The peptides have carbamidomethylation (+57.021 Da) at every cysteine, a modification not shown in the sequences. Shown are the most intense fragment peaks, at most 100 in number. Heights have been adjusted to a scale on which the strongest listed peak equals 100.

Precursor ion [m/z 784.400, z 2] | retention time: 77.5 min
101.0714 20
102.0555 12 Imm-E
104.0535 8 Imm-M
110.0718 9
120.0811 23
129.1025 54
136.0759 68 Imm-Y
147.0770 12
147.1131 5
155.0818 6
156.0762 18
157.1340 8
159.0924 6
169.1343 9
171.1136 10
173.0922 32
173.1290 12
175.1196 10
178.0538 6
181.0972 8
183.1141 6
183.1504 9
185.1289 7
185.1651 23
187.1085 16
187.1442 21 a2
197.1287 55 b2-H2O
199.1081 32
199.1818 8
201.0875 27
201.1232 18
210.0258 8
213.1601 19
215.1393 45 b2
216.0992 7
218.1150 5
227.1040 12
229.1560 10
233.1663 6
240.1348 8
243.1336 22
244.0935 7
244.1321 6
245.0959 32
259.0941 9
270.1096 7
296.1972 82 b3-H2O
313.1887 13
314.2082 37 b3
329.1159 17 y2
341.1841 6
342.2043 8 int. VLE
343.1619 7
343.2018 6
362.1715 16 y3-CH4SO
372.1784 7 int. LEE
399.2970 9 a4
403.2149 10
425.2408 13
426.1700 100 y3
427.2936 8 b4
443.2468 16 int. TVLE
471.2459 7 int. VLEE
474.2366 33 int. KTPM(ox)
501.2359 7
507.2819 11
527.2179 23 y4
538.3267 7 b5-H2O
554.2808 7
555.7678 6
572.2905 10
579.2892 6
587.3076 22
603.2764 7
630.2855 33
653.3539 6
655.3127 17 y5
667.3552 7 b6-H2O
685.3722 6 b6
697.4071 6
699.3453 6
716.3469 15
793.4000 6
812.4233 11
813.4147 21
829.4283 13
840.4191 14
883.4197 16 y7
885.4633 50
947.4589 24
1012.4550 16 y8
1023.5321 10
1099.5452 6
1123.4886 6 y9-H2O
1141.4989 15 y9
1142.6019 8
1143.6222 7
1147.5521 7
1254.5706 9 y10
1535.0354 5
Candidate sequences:
  ITVLEEVEKTPM(ox)Y [0.99]
Formula: C70H114N14O24S | Matched intensity: 42% | Cleavages seen: 9 of 12 | Residues the ladder does not order: I1-T2, V7-E8, M12-Y13

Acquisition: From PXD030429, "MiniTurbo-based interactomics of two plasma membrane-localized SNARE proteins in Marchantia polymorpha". This one is from Marchantia polymorpha. Digestion: trypsin. The measurements used Q Exactive as the mass spectrometer and HCD for fragmentation.